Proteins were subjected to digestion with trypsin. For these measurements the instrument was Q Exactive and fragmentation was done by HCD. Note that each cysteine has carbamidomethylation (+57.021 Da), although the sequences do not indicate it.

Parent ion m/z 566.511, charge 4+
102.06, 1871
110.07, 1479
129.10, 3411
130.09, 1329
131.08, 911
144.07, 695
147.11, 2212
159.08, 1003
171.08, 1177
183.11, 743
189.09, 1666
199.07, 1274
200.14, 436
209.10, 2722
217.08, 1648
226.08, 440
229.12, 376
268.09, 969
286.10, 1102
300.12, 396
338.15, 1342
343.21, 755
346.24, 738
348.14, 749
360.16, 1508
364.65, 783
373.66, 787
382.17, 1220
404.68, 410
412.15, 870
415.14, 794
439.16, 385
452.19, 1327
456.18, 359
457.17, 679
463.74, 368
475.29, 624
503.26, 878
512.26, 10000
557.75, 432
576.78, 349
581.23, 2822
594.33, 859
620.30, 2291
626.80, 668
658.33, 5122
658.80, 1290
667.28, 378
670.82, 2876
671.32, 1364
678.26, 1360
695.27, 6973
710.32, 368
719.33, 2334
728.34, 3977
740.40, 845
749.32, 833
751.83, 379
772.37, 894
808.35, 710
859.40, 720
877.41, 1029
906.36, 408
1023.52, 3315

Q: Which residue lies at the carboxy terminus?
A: Lysine, K.

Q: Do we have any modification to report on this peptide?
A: No, nothing to report.

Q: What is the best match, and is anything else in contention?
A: AHENENIDTSEPGEHQEAKK 99%

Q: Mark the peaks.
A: {"y1": 147.11, "y3": 346.24, "y4": 475.29, "y6": 740.40, "y8²⁺": 463.74, "y9": 1023.52, "y9²⁺": 512.26, "y10²⁺": 576.78, "y11²⁺": 620.30, "y12²⁺": 670.82, "y13²⁺": 728.34, "b2": 209.10, "b3": 338.15, "b4": 452.19, "b5": 581.23, "b6": 695.27, "b6²⁺": 348.14, "b7": 808.35, "b7²⁺": 404.68, "y1-H2O": 129.10, "y1-NH3": 130.09, "y9-H2O²⁺": 503.26, "y13-H2O²⁺": 719.33, "b8-NH3": 906.36, "a6": 667.28, "internal TS-H2O": 171.08, "internal TS": 189.09, "internal DT-H2O": 199.07, "internal AK": 200.14, "internal DT": 217.08, "internal ID": 229.12, "imm(E)": 102.06, "imm(H)": 110.07}